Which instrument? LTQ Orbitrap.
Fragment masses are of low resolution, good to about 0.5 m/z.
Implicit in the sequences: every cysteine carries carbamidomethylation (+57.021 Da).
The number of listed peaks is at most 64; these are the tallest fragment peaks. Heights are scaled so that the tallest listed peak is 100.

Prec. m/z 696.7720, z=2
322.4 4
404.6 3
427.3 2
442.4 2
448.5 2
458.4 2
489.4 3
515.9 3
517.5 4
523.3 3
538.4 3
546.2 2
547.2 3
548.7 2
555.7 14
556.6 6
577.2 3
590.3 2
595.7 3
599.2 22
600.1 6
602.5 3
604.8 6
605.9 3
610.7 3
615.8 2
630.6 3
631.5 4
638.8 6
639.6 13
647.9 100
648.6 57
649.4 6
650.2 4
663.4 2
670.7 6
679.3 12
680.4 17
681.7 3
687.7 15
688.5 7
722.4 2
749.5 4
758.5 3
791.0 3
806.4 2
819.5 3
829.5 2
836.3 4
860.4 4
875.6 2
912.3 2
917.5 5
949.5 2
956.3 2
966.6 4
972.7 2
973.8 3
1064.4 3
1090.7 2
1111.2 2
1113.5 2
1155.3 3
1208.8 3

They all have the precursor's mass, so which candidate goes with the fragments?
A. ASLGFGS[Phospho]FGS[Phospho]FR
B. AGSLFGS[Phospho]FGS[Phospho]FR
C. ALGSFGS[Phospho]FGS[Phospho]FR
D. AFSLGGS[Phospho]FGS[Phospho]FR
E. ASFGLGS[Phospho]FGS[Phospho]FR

Option C. Matched b and y ions stand at 6 for A, 6 for B, 8 for C, 5 for D and 6 for E.

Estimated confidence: 0.98
Explained peaks:
* 322.4 = y(2)
* 448.5 = y(4)-H3PO4
* 458.4 = b(5)-H2O
* 489.4 = y(3)
* 546.2 = y(4)
* 555.7 = y(10)-H3PO4 2+
* 602.5 = b(7)-H3PO4
* 647.9 = prec-H3PO4 2+
* 687.7 = prec-H2O 2+
* 749.5 = b(8)-H3PO4
* 806.4 = b(9)-H3PO4
* 829.5 = b(8)-H2O
* 860.4 = y(6)
* 917.5 = y(7)
* 966.6 = y(8)-H3PO4
* 1064.4 = y(8)